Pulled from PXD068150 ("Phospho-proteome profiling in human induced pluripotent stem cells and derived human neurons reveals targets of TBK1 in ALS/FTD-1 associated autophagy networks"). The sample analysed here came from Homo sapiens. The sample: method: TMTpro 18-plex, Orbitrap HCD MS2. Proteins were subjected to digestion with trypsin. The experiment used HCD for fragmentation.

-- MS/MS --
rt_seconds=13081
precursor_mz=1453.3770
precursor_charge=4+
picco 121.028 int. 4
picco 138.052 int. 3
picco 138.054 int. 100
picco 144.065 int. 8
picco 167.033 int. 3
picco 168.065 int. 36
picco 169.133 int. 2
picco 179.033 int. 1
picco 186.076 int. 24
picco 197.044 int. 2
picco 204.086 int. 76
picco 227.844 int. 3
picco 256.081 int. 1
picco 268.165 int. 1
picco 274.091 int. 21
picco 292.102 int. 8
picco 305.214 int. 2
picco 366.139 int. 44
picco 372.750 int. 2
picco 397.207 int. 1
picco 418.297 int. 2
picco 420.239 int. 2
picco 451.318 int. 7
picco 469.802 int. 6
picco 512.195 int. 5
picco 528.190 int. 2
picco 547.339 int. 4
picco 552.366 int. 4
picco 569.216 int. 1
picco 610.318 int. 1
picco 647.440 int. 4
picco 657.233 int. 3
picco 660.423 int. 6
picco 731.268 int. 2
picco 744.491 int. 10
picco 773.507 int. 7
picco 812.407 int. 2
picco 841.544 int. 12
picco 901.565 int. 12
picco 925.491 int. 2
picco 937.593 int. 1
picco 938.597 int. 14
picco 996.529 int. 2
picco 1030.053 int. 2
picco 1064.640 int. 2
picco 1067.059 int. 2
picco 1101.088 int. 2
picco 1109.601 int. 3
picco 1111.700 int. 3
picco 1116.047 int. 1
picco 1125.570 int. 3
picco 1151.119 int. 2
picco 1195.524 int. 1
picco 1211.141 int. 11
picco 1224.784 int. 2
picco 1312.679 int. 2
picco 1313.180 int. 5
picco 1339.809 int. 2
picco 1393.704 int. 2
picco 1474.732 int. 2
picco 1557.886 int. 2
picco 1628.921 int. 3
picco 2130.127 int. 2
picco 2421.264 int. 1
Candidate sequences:
* [TMTpro]-DASSFLAEWQNITK[TMTpro], glycosylated (about 3592 Da of glycan, composition uncertain) (confidence 0.90)
Neutral mass: 5809.479 Da
Ion assignments: ox HexNAc fragment (138.05), ox HexNAc fragment (144.07), ox HexNAc-2H2O (168.07), ox HexNAc-H2O (186.08), ox HexNAc (204.09), ox NeuAc-H2O (274.09), ox NeuAc (292.10), whole tag (305.21), ox HexHexNAc (366.14), b1 (420.24), y1 (451.32), ox HexHexNAcFuc (512.20), ox Hex2HexNAc (528.19), y2 (552.37), y3-H2O (647.44), ox HexHexNAcNeuAc (657.23), b5 (812.41), b6 (925.49), b7 (996.53), Y0++ (1109.60), b8 (1125.57), Y1++ (1211.14), Y2++ (1312.68), Y2++ 13C (1313.18), Y3++ (1393.70), Y4++ (1474.73), Y1 (2421.26)